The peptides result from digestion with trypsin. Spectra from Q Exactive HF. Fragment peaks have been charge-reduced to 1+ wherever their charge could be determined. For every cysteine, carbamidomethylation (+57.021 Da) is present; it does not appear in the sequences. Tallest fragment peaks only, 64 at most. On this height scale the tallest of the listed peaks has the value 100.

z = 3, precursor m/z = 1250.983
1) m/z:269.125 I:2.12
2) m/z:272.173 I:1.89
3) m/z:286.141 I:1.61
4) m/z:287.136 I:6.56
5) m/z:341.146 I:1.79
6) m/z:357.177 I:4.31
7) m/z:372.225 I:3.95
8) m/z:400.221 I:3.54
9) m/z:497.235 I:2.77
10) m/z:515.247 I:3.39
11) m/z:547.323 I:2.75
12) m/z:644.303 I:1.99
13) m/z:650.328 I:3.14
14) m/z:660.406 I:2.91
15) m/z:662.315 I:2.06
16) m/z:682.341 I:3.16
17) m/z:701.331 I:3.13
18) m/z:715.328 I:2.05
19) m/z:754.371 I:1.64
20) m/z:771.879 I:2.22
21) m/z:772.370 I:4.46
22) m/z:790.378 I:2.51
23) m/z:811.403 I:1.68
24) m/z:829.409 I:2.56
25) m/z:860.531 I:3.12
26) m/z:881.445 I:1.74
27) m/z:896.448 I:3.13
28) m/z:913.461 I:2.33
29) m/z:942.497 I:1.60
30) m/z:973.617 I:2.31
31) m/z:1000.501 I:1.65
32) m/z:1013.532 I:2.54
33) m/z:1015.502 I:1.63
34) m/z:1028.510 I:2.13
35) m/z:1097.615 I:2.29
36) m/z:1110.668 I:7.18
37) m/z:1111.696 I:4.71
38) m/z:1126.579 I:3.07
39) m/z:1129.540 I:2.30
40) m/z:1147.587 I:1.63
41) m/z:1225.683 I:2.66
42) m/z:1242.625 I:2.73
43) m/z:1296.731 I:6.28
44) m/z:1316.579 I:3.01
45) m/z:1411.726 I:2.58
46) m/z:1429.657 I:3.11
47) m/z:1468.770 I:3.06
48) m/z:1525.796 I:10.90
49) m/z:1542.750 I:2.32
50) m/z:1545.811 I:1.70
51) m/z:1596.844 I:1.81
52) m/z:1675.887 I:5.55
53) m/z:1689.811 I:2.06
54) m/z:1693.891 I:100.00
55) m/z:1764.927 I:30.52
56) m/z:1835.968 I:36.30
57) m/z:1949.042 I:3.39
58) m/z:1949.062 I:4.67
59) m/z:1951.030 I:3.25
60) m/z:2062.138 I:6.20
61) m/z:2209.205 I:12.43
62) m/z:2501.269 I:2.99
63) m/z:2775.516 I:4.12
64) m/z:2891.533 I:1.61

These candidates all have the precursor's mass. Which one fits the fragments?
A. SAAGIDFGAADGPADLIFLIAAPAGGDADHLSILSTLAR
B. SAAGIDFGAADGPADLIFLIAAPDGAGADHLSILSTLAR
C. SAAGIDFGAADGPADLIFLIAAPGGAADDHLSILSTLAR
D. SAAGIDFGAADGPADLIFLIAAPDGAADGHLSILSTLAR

A, i.e. SAAGIDFGAADGPADLIFLIAAPAGGDADHLSILSTLAR. Ion types: b and y; matched: 26 for A, 24 for B, 24 for C and 22 for D.

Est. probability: 99%
Ion assignments:
269.125 → b4-18
286.141 → internal-GID
287.136 → b4
341.146 → internal-ADGP
357.177 → internal-AGID
372.225 → a5
400.221 → b5
497.235 → b6-18
515.247 → b6
547.323 → y5
644.303 → b7-18
660.406 → y6
662.315 → b7
701.331 → b8-18
772.370 → b9-18
790.378 → b9
860.531 → y8
973.617 → y9
1110.668 → y10
1225.683 → y11
1296.731 → y12
1316.579 → b15
1429.657 → b16
1468.770 → y14
1525.796 → y15
1542.750 → b17
1596.844 → y16
1675.887 → y17-18
1689.811 → b18
1693.891 → y17
1764.927 → y18
1835.968 → y19
1949.042 → y20
2062.138 → y21
2209.205 → y22
2775.516 → y28